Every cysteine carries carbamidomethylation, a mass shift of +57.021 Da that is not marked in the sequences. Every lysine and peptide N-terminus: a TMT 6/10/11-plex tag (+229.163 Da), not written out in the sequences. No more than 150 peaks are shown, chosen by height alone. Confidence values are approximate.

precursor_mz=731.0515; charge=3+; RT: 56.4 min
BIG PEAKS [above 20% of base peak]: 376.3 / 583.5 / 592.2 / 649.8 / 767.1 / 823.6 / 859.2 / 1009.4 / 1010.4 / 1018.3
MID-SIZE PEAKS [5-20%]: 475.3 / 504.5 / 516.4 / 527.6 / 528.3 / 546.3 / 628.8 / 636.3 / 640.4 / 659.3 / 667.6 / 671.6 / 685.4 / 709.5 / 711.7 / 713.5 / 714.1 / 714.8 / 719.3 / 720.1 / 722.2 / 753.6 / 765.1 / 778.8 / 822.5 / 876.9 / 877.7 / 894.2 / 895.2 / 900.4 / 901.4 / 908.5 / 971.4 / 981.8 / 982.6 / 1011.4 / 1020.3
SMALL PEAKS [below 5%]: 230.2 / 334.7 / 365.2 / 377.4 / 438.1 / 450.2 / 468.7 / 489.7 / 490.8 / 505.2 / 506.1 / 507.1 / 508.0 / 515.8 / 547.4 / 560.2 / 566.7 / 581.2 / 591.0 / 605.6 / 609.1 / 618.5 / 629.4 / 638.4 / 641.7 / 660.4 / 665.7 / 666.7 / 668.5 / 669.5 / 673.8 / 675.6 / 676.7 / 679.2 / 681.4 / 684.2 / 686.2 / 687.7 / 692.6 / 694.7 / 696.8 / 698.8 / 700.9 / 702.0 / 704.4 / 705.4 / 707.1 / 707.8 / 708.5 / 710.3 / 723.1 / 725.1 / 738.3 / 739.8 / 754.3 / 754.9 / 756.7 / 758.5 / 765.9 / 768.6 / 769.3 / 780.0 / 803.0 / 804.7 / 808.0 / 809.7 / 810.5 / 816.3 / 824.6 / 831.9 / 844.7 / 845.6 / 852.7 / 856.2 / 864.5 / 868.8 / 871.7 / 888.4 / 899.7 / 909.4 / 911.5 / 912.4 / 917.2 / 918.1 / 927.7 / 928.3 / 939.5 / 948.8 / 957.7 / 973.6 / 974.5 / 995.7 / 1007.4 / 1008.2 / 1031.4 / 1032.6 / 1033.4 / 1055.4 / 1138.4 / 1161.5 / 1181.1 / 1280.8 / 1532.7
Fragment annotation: 376.3 = y1 +K | 475.3 = y2 +V | 546.3 = y3 +A | 822.5 = y5 +YL | 649.8 = y9 2+ | 778.8 = y11 2+ +EE | 900.4 = y14 2+ +GGE | 450.2 = b2 +YG | 636.3 = b4 +GE | 1031.4 = b7 +EED(+21.98) | 1532.7 = b11 | 767.1 = b11 2+ | 823.6 = b12 2+ +L | 859.2 = b13 2+ +A | 908.5 = b14 2+ +V | 640.4 = y9-H2O 2+ | 365.2 = a1 | 377.4 = y1 13C | 547.4 = y3 13C
Potential peptides:
- YGGEEEDQPIYLAVK + a sodium ion in place of a proton (+21.982 Da) (site open) (prob. 0.40)
Measured neutral mass: 2190.133 Da

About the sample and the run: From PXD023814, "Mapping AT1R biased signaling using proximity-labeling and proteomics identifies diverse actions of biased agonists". Source organism: Homo sapiens. Experimental condition: material: cells (streptavidin-enriched proximity-labeled proteins); genotype: doxycycline-inducible AT1R-APEX overexpression; extract: biotin-streptavidin enrichment; method: TMT multiplexed labeling, Orbitrap. The peptides come from proteins digested with trypsin. The spectra were recorded with CID fragmentation. Fragments were measured at unit resolution, so match them within 0.5 m/z.